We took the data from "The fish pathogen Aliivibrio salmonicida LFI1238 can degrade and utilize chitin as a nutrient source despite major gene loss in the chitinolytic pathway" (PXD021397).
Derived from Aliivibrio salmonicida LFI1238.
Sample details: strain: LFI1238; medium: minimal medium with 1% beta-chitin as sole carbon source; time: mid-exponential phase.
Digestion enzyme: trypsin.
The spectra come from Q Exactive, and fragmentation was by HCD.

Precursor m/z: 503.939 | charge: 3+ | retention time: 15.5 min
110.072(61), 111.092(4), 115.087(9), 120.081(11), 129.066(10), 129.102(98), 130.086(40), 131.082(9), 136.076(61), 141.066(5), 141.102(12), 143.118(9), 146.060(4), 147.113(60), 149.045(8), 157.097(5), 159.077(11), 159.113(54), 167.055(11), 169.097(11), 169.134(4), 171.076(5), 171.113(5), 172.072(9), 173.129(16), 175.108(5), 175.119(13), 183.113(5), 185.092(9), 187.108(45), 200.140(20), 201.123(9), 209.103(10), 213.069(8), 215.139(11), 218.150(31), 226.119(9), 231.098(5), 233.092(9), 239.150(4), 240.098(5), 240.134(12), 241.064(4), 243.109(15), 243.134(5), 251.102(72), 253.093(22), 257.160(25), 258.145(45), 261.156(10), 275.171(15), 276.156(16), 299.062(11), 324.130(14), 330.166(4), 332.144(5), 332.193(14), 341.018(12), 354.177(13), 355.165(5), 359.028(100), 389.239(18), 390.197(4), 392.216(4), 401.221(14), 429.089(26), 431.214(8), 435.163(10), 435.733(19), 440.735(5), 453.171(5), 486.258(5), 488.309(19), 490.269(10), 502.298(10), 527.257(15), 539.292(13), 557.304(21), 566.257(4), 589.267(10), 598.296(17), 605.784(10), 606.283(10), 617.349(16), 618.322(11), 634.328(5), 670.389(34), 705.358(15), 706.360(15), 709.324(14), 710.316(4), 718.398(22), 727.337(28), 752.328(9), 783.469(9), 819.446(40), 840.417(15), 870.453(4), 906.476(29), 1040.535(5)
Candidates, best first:
#1 KGNAVSLIEAHDQK (prob. 98%)
Elemental formula: C64H108N20O22
Calculated monoisotopic mass: 1508.7947 Da
Explained intensity: 35%
Backbone bonds with an ion: 9 of 13
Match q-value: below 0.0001
Measured neutral mass: 1508.795 Da
Residues the ladder does not order: K1-V5
Matched peaks: Imm-H (110.07), y1-H2O (129.10), y1-NH3 (130.09), y1 (147.11), b2-NH3 (169.10), int(GNA) (243.11), y2-H2O (257.16), y2-NH3 (258.15), y2 (275.17), int(AHD) (324.13), b4-NH3 (354.18), y6-H2O²⁺ (355.17), y3 (390.20), int(EAHD) (453.17), y4 (527.26), b6-H2O (539.29), b6 (557.30), y5 (598.30), b12²⁺ (618.32), b7 (670.39), y6-H2O (709.32), y6-NH3 (710.32), y6 (727.34), b8 (783.47), y7 (840.42), y9 (1040.54)